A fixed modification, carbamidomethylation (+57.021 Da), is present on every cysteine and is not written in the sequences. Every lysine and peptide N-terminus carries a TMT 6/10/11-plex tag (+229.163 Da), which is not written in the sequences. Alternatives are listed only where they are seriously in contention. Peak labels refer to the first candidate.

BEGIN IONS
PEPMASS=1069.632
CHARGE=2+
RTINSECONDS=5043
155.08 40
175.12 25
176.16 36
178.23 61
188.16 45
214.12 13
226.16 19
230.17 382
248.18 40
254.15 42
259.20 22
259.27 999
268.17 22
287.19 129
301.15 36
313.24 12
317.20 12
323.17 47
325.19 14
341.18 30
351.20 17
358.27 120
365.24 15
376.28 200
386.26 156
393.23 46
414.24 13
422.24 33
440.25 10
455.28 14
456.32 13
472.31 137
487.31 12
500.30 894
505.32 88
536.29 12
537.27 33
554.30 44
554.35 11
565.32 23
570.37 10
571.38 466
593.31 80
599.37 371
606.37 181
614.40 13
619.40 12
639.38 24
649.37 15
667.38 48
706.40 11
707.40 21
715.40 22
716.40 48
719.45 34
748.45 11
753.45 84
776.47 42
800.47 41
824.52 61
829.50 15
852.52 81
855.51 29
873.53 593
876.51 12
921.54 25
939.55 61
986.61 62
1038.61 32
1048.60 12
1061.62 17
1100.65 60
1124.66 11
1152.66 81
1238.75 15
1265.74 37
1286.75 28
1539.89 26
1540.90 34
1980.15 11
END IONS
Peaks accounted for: y1 +K at 376.28 | y2 +E at 505.32 | y3 +T at 606.37 | y4 +I at 719.45 | y5 +G at 776.47 | y6 +P at 873.53 | y7 +L at 986.61 | y8 +N at 1100.65 | y10 +SV at 1286.75 | y13 +PGV at 1539.89 | b1 +G at 287.19 | b2 +V at 386.26 | b3 +N at 500.30 | b4 +V at 599.37 | b6 +PG at 753.45 | b7 +V at 852.52 | b8 +S at 939.55 | b9 +V at 1038.61 | b10 +N at 1152.66 | b11 +L at 1265.74 | y2-H2O at 487.31 | y6-H2O at 855.51 | b8-H2O at 921.54 | a1 at 259.20 | a2 at 358.27 | a3 at 472.31 | a4 at 571.38 | a7 at 824.52 | a10 at 1124.66 | int(PG) at 155.08 | int(VN) at 214.12 | int(VPG) at 254.15 | int(LPG) at 268.17 | int(SVN) at 301.15 | int(NLP) at 325.19 | int(PGVS) at 341.18 | int(SVNL) at 414.24 | int(PGVSV) at 440.25 | int(PGVSVN) at 554.30 | tag ion at 230.17 | y13 13C at 1540.90
Top hit: GVNVPGVSVNLPGITEK - confident
Molecular formula: C90[13C]8H166N22[15N]2O28
Calculated monoisotopic mass: 2137.2512 Da
Explained intensity: 71%
Cleavages seen: 15 of 16
Species: Bacillus subtilis
Residues whose order the peaks leave open: P5-G6

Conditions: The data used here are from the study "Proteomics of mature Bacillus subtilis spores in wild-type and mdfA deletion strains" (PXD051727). organism=Bacillus subtilis PY79. Recorded for this sample: strain: PY79; material: mature spores; extract: high pH reversed-phase peptide fraction; fraction: 6. The enzyme used for digestion was trypsin. The spectra were recorded on Orbitrap Fusion.